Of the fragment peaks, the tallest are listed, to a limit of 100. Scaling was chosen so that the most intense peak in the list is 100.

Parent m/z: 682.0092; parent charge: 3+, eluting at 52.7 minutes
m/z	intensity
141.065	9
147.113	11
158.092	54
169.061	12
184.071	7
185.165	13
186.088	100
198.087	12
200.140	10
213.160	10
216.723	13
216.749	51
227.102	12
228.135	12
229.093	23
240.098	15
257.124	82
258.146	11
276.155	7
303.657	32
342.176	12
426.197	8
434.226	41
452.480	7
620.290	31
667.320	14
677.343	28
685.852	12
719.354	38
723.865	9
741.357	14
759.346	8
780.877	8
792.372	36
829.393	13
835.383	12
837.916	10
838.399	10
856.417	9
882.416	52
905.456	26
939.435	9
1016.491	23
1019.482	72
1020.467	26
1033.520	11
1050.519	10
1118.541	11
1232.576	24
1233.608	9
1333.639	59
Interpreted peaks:
147.113,y1
158.092,a2
169.061,b2-NH3
186.088,b2
200.140,LN-CO internal
228.135,LN internal
229.093,NN internal
240.098,b3-NH3
257.124,b3
258.146,y2-H2O
276.155,y2
342.176,LNN internal
434.226,y4
620.290,y6
667.320,y12++
719.354,y7
723.865,y13++
780.877,y14++
829.393,y15-NH3++
837.916,y15++
882.416,y8
1019.482,y9
1118.541,y10
1232.576,y11
1333.639,y12
Sequence: NAALNNITNVHYVADSAEK
Estimated confidence: firm, 99%
Runners-up: nothing close
Modified residues: none
Mass error: +1.8 ppm
Intensity explained: 64%
Bonds covered: 15 of 18
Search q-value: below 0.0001
Species: Streptococcus mutans
Order not shown by the fragments: N1-A2, A14-D15, S16-A17
Further peaks fit a co-eluting peptide: SAYKDYKPEVTAQVIQLDSEDKAK (4+), giving y6 677.343, y7 792.372, b7 856.417, y8 905.456, y9 1033.520

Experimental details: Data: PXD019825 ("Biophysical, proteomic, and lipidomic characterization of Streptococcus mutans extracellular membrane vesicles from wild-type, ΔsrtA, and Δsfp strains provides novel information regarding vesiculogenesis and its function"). The sample originates from Streptococcus mutans serotype C. Sample details: material: cytoplasmic membrane; medium: Terleckyj defined medium; genotype: wild type. Enzymatic digestion was performed using trypsin. Data acquired on Q Exactive HF.